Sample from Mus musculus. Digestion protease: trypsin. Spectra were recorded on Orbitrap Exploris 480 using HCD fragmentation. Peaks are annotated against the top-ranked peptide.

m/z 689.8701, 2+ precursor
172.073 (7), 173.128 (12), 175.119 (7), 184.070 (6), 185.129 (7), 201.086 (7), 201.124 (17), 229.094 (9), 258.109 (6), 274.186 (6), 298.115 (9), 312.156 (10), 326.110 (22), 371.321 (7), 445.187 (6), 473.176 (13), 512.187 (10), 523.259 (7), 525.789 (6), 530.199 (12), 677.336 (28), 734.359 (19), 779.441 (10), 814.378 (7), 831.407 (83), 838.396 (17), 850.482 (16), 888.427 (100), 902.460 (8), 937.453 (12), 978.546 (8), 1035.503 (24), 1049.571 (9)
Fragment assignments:
175.119  y1
274.186  y2
779.441  y6
850.482  y7
978.546  y8
1049.571  y9
201.124  b2
312.156  b3-H2O
173.128  a2
Match: LSEAQAYVDKVR (confidence 0.99)
Modified residues: none; Molecular formula: C60H99N17O20; Mass error: +0.3 ppm; Share of listed intensity explained: 18%; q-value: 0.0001; Order taken from the database: L1-S2, Y7-K10
Another precursor seems to contribute: GGGGNFGPGPGSNFR, 2+, precursor 689.32. Ions: b3 172.073, b4 229.094, y4 523.259, y6 677.336, y7 734.359, y8 831.407, y9 888.427, y10 1035.503